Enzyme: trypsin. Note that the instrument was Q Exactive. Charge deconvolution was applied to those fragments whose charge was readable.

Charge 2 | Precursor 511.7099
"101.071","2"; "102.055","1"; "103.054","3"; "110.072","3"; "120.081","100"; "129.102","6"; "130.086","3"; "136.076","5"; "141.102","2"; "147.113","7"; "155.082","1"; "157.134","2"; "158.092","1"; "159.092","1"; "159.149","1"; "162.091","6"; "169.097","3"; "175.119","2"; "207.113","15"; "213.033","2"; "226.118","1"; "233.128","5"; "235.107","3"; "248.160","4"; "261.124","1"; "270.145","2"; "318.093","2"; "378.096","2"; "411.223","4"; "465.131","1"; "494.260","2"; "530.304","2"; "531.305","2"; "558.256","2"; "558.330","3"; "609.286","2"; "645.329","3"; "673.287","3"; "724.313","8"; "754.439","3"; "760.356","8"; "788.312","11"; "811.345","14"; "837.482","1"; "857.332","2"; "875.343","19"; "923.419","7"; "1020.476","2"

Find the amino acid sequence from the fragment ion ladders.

For the precursor at m/z 511.7099 in charge state 2+, the neutral mass is 1021.405 Da.

y series, read from the C-terminus, beginning at water plus a proton (19.018):
y1 147.113: +128.095 = K
y2 248.160: +101.047 = T
y3 411.223: +163.063 = Y
y4 558.256: +147.033 = M(+15.99)
y5 673.287: +115.031 = D
y6 788.312: +115.025 = D
y7 875.343: +87.031 = S
From the end of the y ladder to the whole peptide (MH+): 147.07 = F

The peptide comes out as FSDDM[Oxidation]YTK, calculated mass 1021.406 Da.

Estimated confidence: near certain, 99%
Peak labels:
- 120.081: Imm-F
- 129.102: y1-H2O
- 130.086: y1-NH3
- 136.076: Imm-Y
- 147.113: y1
- 207.113: a2
- 235.107: b2
- 248.160: y2
- 318.093: int(SDD)
- 378.096: int(DDM[Oxidation])
- 411.223: y3
- 465.131: int(SDDM[Oxidation])
- 494.260: y4-CH4SO
- 558.256: y4
- 609.286: y5-CH4SO
- 673.287: y5
- 724.313: y6-CH4SO
- 788.312: y6
- 811.345: y7-CH4SO
- 857.332: y7-H2O
- 875.343: y7